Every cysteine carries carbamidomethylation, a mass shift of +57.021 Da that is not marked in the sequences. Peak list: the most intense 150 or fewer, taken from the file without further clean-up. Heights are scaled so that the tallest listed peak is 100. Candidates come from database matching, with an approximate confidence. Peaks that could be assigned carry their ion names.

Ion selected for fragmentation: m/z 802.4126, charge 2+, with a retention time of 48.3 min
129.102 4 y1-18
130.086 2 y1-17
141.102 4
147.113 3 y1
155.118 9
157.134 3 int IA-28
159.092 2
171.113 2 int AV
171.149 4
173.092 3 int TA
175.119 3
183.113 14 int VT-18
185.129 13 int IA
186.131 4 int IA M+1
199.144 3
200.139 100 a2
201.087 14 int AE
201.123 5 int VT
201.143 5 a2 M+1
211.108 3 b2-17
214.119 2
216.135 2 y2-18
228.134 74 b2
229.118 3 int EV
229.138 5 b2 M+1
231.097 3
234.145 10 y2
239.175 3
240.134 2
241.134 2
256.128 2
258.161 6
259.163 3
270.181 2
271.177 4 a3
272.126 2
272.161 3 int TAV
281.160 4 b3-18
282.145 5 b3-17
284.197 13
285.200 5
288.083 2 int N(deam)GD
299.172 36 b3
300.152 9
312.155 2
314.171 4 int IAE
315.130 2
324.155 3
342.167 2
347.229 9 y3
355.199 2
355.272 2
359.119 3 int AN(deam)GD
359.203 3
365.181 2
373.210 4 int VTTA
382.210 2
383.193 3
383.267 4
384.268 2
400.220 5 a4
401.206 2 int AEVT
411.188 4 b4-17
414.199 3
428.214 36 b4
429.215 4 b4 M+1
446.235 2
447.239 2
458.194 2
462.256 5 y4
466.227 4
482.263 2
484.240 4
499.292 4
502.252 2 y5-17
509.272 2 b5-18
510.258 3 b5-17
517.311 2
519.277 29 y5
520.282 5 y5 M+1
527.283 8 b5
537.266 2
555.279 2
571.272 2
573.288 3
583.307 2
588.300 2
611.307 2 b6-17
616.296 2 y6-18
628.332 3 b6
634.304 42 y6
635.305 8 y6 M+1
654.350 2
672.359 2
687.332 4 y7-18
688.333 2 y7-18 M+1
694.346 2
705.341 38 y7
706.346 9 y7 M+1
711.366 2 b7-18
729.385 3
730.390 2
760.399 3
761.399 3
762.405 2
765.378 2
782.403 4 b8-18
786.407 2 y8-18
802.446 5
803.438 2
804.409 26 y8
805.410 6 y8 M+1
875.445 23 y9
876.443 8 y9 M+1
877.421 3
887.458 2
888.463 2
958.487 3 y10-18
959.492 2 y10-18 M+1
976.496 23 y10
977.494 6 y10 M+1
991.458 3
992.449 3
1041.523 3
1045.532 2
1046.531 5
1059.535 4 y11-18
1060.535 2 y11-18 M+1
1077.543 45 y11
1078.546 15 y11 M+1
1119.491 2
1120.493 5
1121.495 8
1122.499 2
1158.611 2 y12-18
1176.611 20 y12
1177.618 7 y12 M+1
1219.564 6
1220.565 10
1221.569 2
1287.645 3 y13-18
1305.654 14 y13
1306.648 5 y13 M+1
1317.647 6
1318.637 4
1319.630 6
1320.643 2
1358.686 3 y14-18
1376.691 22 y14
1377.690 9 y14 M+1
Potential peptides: {"NIAEVTTAVAN(deam)GDLSK": "99%"}
Elemental formula: C67H114N18O27
Precursor error: +0.4 ppm
Matched intensity: 76%
Bonds covered: 14 of 15
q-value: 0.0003
Observed mass: 1602.811 Da
Residues the ladder does not order: N1-I2

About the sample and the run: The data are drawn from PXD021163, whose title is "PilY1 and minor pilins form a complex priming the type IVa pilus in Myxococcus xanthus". The origin of the sample is Myxococcus xanthus DK 1622. Sample details: strain: DK1622 derivative. Proteolysis: trypsin. Tandem mass spectra were obtained on Q Exactive.